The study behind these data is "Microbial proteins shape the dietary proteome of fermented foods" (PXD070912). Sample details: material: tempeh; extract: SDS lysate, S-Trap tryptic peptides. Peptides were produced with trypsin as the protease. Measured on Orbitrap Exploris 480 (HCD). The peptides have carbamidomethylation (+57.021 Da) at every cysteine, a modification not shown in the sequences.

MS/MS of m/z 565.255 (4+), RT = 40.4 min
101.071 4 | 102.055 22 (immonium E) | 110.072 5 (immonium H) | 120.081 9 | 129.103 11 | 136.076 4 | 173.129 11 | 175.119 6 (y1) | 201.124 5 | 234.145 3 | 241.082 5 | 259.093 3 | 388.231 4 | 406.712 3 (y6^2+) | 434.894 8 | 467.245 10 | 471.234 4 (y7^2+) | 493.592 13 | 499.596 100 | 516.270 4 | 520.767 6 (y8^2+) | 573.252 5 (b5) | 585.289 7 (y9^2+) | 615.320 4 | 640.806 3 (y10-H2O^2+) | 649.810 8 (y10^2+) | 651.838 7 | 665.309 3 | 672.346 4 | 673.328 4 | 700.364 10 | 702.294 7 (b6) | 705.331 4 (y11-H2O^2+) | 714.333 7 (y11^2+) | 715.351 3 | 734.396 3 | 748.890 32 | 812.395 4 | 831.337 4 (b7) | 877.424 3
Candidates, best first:
- KGEEEEEEEEVEGEKWHR (very strong, 99%)
Modified residues: none; Chemical formula: C94H140N26O39; Monoisotopic mass: 2256.9771 Da; Cleavages seen: 9 of 17; Observed mass: 2256.991 Da